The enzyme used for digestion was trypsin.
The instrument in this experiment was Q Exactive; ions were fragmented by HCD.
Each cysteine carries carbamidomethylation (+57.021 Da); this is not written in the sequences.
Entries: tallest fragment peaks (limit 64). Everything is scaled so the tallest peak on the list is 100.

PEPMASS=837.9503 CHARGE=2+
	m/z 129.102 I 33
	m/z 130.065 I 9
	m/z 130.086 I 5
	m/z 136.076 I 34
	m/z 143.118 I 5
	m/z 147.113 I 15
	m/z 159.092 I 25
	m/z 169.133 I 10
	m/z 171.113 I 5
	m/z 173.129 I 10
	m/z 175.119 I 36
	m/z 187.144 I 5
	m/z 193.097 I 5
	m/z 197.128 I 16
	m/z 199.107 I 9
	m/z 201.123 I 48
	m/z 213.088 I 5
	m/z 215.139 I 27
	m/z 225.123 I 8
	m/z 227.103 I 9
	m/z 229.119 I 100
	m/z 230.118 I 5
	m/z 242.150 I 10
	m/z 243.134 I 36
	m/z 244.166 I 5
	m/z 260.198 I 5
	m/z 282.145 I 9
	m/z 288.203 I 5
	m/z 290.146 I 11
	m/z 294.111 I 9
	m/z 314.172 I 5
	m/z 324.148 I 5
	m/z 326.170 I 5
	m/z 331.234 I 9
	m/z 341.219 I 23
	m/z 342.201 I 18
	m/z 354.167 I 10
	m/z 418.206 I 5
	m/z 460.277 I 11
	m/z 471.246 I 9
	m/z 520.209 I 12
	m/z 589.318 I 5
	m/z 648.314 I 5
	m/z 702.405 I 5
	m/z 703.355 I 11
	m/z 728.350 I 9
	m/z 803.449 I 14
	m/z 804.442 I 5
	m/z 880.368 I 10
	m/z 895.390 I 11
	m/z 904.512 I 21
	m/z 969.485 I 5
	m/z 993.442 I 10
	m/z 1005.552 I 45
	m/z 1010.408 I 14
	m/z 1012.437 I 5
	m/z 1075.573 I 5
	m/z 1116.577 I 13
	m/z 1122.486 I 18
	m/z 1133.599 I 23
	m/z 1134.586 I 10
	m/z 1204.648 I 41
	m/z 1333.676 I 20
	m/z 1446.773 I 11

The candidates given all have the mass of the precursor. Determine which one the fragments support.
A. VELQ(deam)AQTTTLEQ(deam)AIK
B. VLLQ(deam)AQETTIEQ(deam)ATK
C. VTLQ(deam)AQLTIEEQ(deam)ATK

Candidate A. In terms of matched b and y ions, the counts are 16 for A, 1 for B and 2 for C.

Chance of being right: 99%
Peak annotations: 129.102: y1-18, 130.086: y1-17, 147.113: y1, 187.144: internal TL-28, 197.128: internal TL-18, 201.123: a2, 215.139: internal TL, 225.123: internal EL-18, 229.119: b2, 243.134: internal EL, 260.198: y2, 314.172: internal LQ(deam)A, 331.234: y3, 342.201: b3, 460.277: y4, 471.246: b4, 589.318: y5, 702.405: y6, 803.449: y7, 904.512: y8, 1005.552: y9, 1116.577: y10-17, 1133.599: y10, 1204.648: y11, 1333.676: y12, 1446.773: y13